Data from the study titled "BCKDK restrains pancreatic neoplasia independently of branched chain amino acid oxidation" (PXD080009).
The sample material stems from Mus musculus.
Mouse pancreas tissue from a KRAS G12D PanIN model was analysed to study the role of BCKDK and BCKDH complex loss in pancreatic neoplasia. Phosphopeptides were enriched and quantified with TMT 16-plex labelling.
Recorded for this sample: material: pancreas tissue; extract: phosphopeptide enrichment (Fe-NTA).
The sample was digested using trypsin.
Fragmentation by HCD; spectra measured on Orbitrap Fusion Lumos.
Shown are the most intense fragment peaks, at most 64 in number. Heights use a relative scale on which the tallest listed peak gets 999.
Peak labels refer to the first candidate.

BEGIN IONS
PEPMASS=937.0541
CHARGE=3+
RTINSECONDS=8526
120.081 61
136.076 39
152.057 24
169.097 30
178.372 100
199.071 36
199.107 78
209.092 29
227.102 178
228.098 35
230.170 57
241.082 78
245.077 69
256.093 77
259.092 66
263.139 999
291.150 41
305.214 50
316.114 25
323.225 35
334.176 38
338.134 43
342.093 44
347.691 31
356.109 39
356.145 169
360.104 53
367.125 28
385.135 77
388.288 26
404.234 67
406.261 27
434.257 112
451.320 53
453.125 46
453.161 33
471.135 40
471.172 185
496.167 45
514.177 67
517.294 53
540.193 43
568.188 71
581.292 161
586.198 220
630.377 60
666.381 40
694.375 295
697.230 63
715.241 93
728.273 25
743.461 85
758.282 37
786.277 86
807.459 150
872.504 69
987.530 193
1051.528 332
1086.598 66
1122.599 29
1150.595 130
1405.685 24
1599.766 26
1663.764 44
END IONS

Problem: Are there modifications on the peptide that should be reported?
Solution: Affirmative: a TMTpro tag on the N-terminus, oxidation on M2 and phosphorylation on S9.

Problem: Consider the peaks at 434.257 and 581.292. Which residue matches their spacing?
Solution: Delta = 147.035; match: methionine (M) with oxidation (residue mass 147.035).

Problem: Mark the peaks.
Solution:
120.081 imm F
169.097 int. AP
199.107 int. EP-CO
209.092 int. EP-H2O
227.102 int. EP
241.082 int. EE-H2O
245.077 int. ED
259.092 int. EE
263.139 y2
305.214 tag ion
316.114 int. DEA
334.176 y3
338.134 int. EEP-H2O
342.093 int. EDD-H2O
356.145 int. EEP
360.104 int. EDD
406.261 a1
434.257 b1
471.172 int. PEED
517.294 b2-CH4SO
581.292 b2
586.198 int. PEEDD
630.377 b3-CH4SO
666.381 a3
694.375 b3
715.241 int. PEEDDE
743.461 b4-CH4SO
807.459 b4
872.504 b5-CH4SO
987.530 b6-CH4SO
1051.528 b6
1086.598 b7-CH4SO
1122.599 a7
1150.595 b7
1405.685 b10-H3PO4
1663.764 b12-H3PO4

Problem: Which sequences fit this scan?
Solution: (tmtpro)-EM(ox)LLEDVGS(ph)EEEPEEDDEAPF
Probability correct: 99%

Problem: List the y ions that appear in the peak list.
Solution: y2 and y3.

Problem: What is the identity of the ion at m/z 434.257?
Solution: mz=434.257; ion=b1; description=the first residue (E), charge 1+

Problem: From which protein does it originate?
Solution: Nuclear ubiquitous casein and cyclin-dependent kinase substrate 1 (Nucks1, Q80XU3), residues 105 to 125.

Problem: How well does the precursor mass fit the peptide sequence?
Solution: Error -0.6 ppm vs. calculated m/z 937.0546.